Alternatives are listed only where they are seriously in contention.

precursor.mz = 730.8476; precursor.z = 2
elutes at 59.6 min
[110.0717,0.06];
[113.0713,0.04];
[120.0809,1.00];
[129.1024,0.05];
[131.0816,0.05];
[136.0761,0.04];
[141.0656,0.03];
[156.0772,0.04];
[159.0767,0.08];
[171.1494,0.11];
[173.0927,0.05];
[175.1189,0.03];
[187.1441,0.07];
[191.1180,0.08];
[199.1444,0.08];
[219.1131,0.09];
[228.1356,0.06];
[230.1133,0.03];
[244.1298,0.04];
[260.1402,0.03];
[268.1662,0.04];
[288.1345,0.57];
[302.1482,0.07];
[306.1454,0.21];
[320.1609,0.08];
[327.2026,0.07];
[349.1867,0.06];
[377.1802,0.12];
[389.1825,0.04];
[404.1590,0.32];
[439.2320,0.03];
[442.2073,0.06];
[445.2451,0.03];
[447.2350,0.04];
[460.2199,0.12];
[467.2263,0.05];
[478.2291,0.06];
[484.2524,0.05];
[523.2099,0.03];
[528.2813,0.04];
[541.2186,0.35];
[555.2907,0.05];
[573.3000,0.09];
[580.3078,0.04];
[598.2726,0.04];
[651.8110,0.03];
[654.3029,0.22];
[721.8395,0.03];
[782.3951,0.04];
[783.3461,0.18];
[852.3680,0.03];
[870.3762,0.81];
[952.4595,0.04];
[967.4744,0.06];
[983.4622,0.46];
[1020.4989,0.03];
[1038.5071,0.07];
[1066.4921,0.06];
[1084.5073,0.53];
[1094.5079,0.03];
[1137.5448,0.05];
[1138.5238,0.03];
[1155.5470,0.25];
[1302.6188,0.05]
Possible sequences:
#1 GTFATLSELHC[Carbamidomethyl]D[Dehydrated]K: fairly high
PTMs: carbamidomethylation on C11 and dehydration on D12 | Calculated monoisotopic mass: 1459.6766 Da | Explained intensity: 83% | Backbone bonds with an ion: 10 of 12 | Protein match: Hemoglobin subunit beta (HBB, P68871) | Precursor neutral mass: 1459.681 Da | Residues the ladder does not order: G1-T2, D12-K13
Identified fragments: 120.0809 is imm. F | 870.3762 is y7 | 288.1345 is b3-H2O | 1084.5073 is y9 | 983.4622 is y8 | 541.2186 is y4 | 404.1590 is y3 | 1155.5470 is y10 | 654.3029 is y5 | 306.1454 is b3 | 783.3461 is y6 | 460.2199 is b5-H2O | 377.1802 is b4 | 573.3000 is b6-H2O | 219.1131 is internal-FA | 320.1609 is internal-TFA | 159.0767 is b2 | 191.1180 is internal-FA-CO | 302.1482 is internal-TFA-H2O | 110.0717 is imm. H | 1066.4921 is y9-H2O | 349.1867 is a4 | 478.2291 is b5 | 131.0816 is a2 | 1302.6188 is y11 | 1137.5448 is y10-H2O | 173.0927 is internal-AT | 467.2263 is internal-SELH | 129.1024 is y1-H2O | 244.1298 is y2 | 721.8395 is p-H2O^2+ | 852.3680 is y7-H2O | 523.2099 is y4-H2O | 1138.5238 is y10-NH3 | 651.8110 is y11^2+ | 141.0656 is b2-H2O

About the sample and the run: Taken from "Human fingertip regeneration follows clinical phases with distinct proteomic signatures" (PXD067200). Origin (species): Homo sapiens. Enzymatic digestion was performed using trypsin. The instrument in this experiment was Q Exactive HF.